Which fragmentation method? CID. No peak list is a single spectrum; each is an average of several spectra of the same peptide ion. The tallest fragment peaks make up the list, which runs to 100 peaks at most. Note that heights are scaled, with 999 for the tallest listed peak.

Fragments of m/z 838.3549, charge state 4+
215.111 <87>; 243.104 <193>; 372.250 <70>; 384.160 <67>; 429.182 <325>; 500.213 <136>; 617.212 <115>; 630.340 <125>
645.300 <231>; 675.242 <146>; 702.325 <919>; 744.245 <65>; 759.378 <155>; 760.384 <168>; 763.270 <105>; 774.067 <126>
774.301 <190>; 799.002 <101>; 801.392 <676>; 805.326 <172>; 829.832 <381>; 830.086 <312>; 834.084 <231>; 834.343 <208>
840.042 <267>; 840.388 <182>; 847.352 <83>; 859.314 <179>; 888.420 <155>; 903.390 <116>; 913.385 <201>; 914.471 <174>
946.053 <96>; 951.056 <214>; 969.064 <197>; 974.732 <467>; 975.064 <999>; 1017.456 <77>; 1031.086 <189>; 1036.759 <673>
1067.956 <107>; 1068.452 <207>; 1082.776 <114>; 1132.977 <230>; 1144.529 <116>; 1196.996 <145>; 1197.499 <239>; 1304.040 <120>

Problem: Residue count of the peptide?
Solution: A total of 27 residues.

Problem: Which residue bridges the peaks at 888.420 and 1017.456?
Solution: The two peaks differ by 129.036; this matches glutamate (E), residue mass 129.043.

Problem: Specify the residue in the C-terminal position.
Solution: Lysine (K)

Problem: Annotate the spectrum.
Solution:
ion	m/z
y24 3+ isotope	975.06
y25 3+	1036.76
y24 3+	974.73
b3	429.18
y19 2+ isotope	1197.50
prec-NH3 4+	834.08
y23 3+	951.06
prec-NH3 4+ isotope	834.34
y17 2+ isotope	1068.45
b2	243.10
b7	859.31
y6	759.38
y7	888.42
y19 2+	1197.00
b4	500.21
y5	630.34
y21 2+	1304.04
y14 2+	903.39
y17 2+	1067.96
a2	215.11
y8	1017.46
y3	372.25

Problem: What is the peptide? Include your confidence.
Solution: NQWADEDVEEDDVKESWEEEEEEEKPK (99%)